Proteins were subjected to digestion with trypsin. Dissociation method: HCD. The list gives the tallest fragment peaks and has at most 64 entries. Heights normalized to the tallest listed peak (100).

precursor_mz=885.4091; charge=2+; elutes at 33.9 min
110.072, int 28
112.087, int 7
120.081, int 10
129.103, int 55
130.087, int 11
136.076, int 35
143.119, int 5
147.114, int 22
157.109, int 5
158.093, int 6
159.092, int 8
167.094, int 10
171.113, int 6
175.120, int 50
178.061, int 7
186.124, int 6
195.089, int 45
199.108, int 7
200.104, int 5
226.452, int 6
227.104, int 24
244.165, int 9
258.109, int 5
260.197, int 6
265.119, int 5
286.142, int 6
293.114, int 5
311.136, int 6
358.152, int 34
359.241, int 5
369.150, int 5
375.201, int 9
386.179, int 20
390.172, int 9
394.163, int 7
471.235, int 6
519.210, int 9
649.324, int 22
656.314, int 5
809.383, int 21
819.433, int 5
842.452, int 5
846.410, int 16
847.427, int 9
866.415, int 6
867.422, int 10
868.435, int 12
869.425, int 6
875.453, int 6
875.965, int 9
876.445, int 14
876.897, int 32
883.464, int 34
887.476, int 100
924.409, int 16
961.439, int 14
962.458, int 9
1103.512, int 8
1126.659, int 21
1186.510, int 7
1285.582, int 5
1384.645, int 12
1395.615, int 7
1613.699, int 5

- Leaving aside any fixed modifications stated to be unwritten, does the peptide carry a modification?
  Modifications to report: none.

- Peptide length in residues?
  The peptide is 15 residues long.

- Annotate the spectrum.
  175.120: y1
375.201: y3
809.383: y7
924.409: y8
1186.510: y10
1285.582: y11
1384.645: y12
1613.699: y14
386.179: b3
846.410: b7
961.439: b8
1103.512: b10
1395.615: b12
157.109: y1-H2O
158.093: y1-NH3
369.150: b3-NH3
876.897: precursor-NH3++
258.109: internal DAA
112.087: imm R-NH3
120.081: imm F
136.076: imm Y

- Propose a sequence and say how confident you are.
  RNDVVFDDAAYEAER (high)